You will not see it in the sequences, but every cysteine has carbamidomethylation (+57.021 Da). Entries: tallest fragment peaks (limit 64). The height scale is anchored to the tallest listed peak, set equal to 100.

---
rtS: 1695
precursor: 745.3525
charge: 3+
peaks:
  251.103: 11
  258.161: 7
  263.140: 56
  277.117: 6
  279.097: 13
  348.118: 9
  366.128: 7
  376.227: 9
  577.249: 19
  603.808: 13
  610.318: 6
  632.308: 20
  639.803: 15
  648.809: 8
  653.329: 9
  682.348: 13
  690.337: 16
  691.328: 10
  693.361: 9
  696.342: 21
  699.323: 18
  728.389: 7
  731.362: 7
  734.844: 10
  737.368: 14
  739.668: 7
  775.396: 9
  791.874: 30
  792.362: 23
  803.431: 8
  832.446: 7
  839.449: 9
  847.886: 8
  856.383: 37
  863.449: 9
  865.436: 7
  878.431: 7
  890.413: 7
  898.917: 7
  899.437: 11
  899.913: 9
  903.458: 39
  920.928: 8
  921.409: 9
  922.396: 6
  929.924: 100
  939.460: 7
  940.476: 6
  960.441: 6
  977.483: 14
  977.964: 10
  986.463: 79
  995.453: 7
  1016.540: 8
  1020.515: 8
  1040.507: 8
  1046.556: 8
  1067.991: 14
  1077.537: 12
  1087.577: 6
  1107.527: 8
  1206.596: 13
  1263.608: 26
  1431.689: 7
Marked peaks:
577.249 y4
690.337 y5 +L
803.431 y6 +L
648.809 y11^2
699.323 y12^2 +T
734.844 y13^2 +A
791.874 y14^2 +N
856.383 y15^2 +E
929.924 y16^2 +F
986.463 y17^2 +I
1067.991 y18^2 +Y
263.140 b2 +VY
376.227 b3 +I
639.803 y11-H2O^2
847.886 y15-NH3^2
920.928 y16-H2O^2
921.409 y16-NH3^2
977.964 y17-NH3^2
1263.608 b12-NH3
739.668 precursor-NH3^3
277.117 internal FE
Best hit: VYIFENATSPTGELLCNQR with a sodium ion in place of a proton (+21.982 Da) (unlocalised)
Estimated confidence: strong
Observed mass: 2233.036 Da

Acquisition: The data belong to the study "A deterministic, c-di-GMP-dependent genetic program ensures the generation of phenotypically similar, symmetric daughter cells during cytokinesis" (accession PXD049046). The biological source of the sample is Myxococcus xanthus. Sample conditions: material: cells; treatment: biotin 100 µM and cephalexin 35 µg/ml; time: 4 h; medium: 1% CTT liquid medium; extract: streptavidin enrichment of biotinylated proteins, on-bead tryptic digest. Peptides were produced with trypsin as the protease. Spectra were recorded on Orbitrap Exploris 480 using HCD fragmentation.